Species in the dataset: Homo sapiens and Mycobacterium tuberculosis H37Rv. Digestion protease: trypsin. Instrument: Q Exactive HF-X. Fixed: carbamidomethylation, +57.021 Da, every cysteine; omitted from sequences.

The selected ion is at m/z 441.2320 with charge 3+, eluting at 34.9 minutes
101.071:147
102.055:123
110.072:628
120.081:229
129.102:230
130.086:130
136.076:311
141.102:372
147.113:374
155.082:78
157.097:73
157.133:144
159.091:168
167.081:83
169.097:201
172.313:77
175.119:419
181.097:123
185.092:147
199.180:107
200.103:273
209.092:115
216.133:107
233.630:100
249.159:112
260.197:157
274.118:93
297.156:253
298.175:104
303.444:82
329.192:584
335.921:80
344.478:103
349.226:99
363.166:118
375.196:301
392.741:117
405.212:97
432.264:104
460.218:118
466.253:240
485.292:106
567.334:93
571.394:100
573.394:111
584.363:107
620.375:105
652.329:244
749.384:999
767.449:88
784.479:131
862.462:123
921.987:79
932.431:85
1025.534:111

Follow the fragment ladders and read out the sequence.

The neutral mass is 1320.674 Da for the 3+ precursor at m/z 441.2320.

y ladder (C-terminus first), start = water + proton (19.018):
y1 175.119: +156.101 = R
y3 329.192: +154.073 = a mass that would fit G + P
y4 466.253: +137.061 = H
y5 652.329: +186.076 = W
y6 749.384: +97.055 = P
y7 862.462: +113.078 = L/I
y8 1025.534: +163.072 = Y
Subtracting the last y ion from MH+: 296.15 = a gap of unknown composition

The b ladder begins at 1.007 (a proton) and is read from the N-terminus:
b2 169.097: +168.090 = a mass that would fit A + P
b3 297.156: +128.059 = Q
b4 460.218: +163.062 = Y

That gives [168.090]QYLPWH[154.073]R; these steps do not settle the rest. Read L as L or I.

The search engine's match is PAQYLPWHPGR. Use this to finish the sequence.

PA weighs 168.090, for the gap of 168.090.
PG weighs 154.074, for the gap of 154.073.
Whole peptide: calculated 1320.673 Da, measured 1320.674.

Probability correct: 99%
Matched peaks: y1 = 175.119, y3 = 329.192, y4 = 466.253, y4²⁺ = 233.630, y5 = 652.329, y6 = 749.384, y6²⁺ = 375.196, y7 = 862.462, y8 = 1025.534, b2 = 169.097, b3 = 297.156, b4 = 460.218, a2 = 141.102, internal-PG = 155.082, internal-AQ = 200.103, internal-AQY = 363.166, internal-QYL = 405.212, imm. Q = 101.071, imm. H = 110.072, imm. Y = 136.076, imm. W = 159.091